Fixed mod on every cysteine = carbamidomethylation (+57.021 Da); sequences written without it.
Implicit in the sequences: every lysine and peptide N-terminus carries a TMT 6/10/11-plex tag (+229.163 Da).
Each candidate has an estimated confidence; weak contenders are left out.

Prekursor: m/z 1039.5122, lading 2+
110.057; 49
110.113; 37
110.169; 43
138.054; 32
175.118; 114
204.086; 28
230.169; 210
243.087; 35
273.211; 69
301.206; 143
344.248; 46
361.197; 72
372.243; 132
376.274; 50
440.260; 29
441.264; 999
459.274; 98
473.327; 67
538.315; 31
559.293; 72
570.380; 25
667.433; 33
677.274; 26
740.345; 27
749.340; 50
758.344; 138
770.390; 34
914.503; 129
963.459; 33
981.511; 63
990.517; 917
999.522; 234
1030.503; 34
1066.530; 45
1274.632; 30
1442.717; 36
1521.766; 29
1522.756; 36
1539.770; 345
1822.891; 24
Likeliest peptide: AAS[+79.9663]PPASASDLIEQQQR - near certain
Mods: phosphorylation on S3 | Molecular formula: C81[13C]4H142N24[15N]O33P | Calculated monoisotopic mass: 2077.0044 Da | Mass error: +2.6 ppm | Backbone bonds with an ion: 8 of 16 | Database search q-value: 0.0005 | Protein match: Striatin-interacting protein 1 homolog (strip1, Q803T2) | Protein's organism: Danio rerio | Neutral mass: 2077.010 Da
Explained peaks:
175.12 y1
230.17 tag ion
273.21 a1
301.21 b1
344.25 a2
372.24 b2
441.26 b3-H3PO4
538.32 b4-H3PO4
559.29 y4
770.39 y14++
914.50 y7
990.52 p-H3PO4++
1030.50 p-H2O++
1066.53 b10-H3PO4
1274.63 y11
1442.72 y13
1521.77 y14-H2O
1522.76 y14-NH3
1539.77 y14

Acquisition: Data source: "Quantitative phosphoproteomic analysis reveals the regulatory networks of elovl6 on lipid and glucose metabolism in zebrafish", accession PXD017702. The analysed material came from Danio rerio. Sample conditions: material: liver; extract: IMAC phosphopeptide enrichment; tmt mix: wild type and elovl6 knockout livers. Digested with trypsin. Instrument: Q Exactive Plus; fragmentation: HCD.